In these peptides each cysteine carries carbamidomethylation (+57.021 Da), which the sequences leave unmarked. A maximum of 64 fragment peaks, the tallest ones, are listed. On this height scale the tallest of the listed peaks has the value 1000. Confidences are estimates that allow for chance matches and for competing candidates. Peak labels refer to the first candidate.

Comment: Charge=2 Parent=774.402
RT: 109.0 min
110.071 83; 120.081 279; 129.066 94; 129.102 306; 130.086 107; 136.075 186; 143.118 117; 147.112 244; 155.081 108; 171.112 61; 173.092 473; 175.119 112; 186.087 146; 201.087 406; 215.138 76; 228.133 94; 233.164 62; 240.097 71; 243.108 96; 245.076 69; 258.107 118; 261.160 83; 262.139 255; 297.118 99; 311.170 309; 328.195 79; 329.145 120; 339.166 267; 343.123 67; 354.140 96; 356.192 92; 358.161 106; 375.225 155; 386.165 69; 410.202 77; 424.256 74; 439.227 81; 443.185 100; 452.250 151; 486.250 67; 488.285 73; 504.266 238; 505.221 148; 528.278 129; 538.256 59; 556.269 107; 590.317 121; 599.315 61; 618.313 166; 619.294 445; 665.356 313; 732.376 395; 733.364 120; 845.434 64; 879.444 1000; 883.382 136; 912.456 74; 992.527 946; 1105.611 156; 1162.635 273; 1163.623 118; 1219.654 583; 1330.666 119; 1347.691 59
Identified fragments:
147.112  y1
262.139  y2
375.225  y3
504.266  y4
619.294  y5
732.376  y6
879.444  y7
992.527  y8
1105.611  y9
1162.635  y10
1219.654  y11
201.087  b2
329.145  b3
386.165  b4
443.185  b5
556.269  b6
129.102  y1-H2O
130.086  y1-NH3
486.250  y4-H2O
665.356  y12-H2O 2+
538.256  b6-H2O
173.092  a2
528.278  a6
143.118  int GI-CO
171.112  int GI
186.087  int QG
228.133  int GGI
233.164  int IF-CO
240.097  int EQ-H2O
243.108  int QGG
245.076  int DE
258.107  int EQ
261.160  int IF
356.192  int QGGI
358.161  int IDE
120.081  imm(F)
First choice: AEQGGIIFIDEIDK
Confidence: 0.99
PTMs: none
Elemental formula: C69H110N16O24
Monoisotopic mass: 1546.7879 Da
Intensity explained: 72%
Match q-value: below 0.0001
Organism: Bacillus atrophaeus
Precursor neutral mass: 1546.789 Da
Residues the ladder does not order: A1-E2

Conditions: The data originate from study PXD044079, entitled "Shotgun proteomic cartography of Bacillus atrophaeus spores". Organism of origin: Bacillus atrophaeus ATCC 9372. Recorded for this sample: strain: ATCC 9372; material: spores; extract: SDS-PAGE single band, trypsin digest. Enzyme: trypsin. Recorded on Q Exactive HF.